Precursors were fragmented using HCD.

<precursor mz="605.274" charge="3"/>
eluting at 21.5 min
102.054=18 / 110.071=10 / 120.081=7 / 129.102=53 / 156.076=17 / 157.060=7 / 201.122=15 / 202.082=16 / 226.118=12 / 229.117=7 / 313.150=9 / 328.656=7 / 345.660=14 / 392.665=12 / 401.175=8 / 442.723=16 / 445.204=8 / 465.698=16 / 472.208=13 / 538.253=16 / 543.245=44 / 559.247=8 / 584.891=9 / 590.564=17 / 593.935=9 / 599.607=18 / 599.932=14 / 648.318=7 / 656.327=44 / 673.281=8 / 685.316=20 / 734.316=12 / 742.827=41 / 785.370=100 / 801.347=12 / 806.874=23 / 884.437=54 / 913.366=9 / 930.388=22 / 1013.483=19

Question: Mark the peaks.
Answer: {"y1": 156.076, "y3": 472.208, "y4": 543.245, "y5": 656.327, "y6": 785.370, "y7": 884.437, "y7^2+": 442.723, "y8": 1013.483, "y12^2+": 685.316, "y13^2+": 742.827, "y14^2+": 806.874, "y14^3+": 538.253, "b2": 202.082, "b4": 445.204, "b6": 559.247, "b7": 673.281, "b8": 801.347, "b8^2+": 401.175, "b9": 930.388, "b9^2+": 465.698, "y13-17^2+": 734.316, "b3-17": 313.150, "b8-17^2+": 392.665, "b9-17": 913.366, "p-17^3+": 599.607, "int. EV-28": 201.122, "int. EV": 229.117, "Imm-E": 102.054, "Imm-H": 110.071}

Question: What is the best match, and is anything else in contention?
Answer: SNKDGGNQEVEIARC(+57.02)H [90%]